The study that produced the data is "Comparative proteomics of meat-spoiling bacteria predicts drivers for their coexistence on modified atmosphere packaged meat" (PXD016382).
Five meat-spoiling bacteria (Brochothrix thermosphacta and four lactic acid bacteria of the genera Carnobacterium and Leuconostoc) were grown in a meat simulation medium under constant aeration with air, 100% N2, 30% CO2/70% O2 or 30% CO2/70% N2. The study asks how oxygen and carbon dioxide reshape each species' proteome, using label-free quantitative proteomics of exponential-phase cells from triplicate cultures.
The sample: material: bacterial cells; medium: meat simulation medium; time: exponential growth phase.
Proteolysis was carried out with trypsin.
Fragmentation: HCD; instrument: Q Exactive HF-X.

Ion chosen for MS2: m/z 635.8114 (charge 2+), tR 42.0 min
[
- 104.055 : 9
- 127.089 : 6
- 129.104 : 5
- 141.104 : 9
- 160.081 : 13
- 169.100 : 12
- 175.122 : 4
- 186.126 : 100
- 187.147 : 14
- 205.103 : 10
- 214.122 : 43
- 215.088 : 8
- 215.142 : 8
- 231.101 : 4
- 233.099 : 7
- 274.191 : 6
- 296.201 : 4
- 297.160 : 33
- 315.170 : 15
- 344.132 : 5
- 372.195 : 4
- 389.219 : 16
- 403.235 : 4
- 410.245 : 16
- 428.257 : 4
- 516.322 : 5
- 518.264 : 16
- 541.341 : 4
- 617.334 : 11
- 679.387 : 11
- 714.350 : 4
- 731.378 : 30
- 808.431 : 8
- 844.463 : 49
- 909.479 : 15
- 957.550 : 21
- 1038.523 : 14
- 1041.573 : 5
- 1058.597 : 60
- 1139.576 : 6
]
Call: MTETEYLEVR - 0.99
Chemical formula: C54H87N13O20S
Calculated mass: 1269.5911 Da
Share of listed intensity explained: 18%
Cleavages seen: 9 of 9
Protein: Endonuclease MutS2 (mutS2, A0AAW8RDT4)
Organism: Carnobacterium divergens
Precursor neutral mass: 1269.608 Da
Order not fixed by the main ion series: none
Matched peaks: 104.055: Imm-M; 175.122: y1; 205.103: a2; 215.088: b2-18; 233.099: b2; 274.191: y2; 344.132: b3-18; 403.235: y3; 516.322: y4; 679.387: y5; 808.431: y6; 909.479: y7; 1038.523: y8; 1139.576: y9
Probably mixed in: NVTILNVENQK/2 at m/z 636.36, with 214.122: b2; 315.170: b3; 389.219: y3; 428.257: b4; 518.264: y4; 541.341: b5; 617.334: y5; 731.378: y6; 844.463: y7; 957.550: y8; 1058.597: y9